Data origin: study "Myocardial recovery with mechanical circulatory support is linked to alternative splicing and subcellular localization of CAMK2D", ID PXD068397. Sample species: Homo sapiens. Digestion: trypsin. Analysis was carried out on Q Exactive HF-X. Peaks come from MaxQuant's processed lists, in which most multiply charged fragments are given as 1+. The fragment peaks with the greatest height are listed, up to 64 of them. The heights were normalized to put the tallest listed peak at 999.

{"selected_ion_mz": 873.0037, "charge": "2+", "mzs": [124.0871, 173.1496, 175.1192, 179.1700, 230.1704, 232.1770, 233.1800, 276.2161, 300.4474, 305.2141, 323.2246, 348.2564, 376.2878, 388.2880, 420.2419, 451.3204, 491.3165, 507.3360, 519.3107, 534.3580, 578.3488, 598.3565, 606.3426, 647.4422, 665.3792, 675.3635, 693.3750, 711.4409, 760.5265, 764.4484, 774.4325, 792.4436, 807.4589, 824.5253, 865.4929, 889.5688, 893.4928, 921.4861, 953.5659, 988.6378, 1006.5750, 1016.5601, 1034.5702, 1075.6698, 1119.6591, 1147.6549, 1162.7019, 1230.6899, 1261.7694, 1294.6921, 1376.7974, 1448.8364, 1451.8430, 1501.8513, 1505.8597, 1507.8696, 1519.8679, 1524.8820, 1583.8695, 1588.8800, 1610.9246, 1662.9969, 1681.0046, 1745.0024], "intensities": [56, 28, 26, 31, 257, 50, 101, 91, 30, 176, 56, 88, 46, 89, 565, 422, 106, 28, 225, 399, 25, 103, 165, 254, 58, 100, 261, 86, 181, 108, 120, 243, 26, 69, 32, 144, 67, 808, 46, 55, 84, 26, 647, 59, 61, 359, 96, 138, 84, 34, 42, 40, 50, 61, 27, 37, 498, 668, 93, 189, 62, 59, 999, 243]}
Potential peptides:
#1 (+304.21)-DVSSVELLM(+15.99)K(+304.21) (prob. 99%)
Mods: a TMTpro tag on the N-terminus, oxidation on M9 and a TMTpro tag on K10; Calculated monoisotopic mass: 1743.9938 Da; Backbone bonds with an ion: 9 of 9; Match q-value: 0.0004; From protein: Spectrin beta chain, erythrocytic (SPTB, P11277)
Peak annotations: 921.4861 is b6, 1034.5702 is b7, 420.2419 is b1, 451.3204 is y1, 534.3580 is y2-CH4SO, 1147.6549 is b8, 693.3750 is b4, 647.4422 is y3-CH4SO, 792.4436 is b5, 1745.0024 is parent, 519.3107 is b2, 760.5265 is y4-CH4SO, 305.2141 is tag ion, 606.3426 is b3, 889.5688 is y5-CH4SO, 1230.6899 is b9-CH4SO, 774.4325 is b5-H2O, 764.4484 is a5, 491.3165 is a2, 598.3565 is y2, 675.3635 is b4-H2O, 1162.7019 is y8-CH4SO, 711.4409 is y3, 1006.5750 is a7, 1261.7694 is y9-CH4SO, 824.5253 is y4, 893.4928 is a6, 1119.6591 is a8, 1075.6698 is y7-CH4SO, 665.3792 is a4, 988.6378 is y6-CH4SO, 953.5659 is y5, 1294.6921 is b9, 1016.5601 is b7-H2O, 578.3488 is a3